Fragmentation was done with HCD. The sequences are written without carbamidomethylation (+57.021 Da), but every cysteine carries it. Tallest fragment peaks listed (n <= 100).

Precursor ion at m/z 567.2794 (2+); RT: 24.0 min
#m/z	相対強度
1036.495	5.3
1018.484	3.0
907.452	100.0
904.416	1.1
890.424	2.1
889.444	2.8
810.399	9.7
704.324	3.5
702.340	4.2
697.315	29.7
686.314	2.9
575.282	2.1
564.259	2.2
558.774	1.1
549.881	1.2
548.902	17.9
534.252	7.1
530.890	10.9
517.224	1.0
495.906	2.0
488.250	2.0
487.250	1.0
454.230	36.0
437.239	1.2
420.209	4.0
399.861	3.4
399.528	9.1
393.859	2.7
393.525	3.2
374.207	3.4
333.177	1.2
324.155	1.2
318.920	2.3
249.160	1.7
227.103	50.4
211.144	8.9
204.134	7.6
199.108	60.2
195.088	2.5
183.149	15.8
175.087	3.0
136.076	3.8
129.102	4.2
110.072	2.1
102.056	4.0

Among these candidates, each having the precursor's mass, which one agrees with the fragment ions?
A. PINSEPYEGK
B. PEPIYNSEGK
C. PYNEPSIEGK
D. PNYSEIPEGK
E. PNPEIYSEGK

B fits best. In terms of matched b and y ions, the counts are 4 for A, 12 for B, 3 for C, 4 for D and 4 for E.

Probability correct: 0.99
Fragment matches:
y2 +GK	204.134
y3 +E	333.177
y4 +S	420.209
y5 +N	534.252
y6 +Y	697.315
y7 +I	810.399
y8 +P	907.452
y8^2	454.230
y9 +E	1036.495
b2 +PE	227.103
b3 +P	324.155
b4 +I	437.239
y1-H2O	129.102
y5-NH3	517.224
y8-H2O	889.444
y8-NH3	890.424
y9-H2O	1018.484
a2	199.108
int. PI-CO	183.149
int. PI	211.144
int. PIY	374.207
int. PIYN	488.250
int. PIYNS	575.282
int. PIYNSE	704.324
imm E	102.056
imm Y	136.076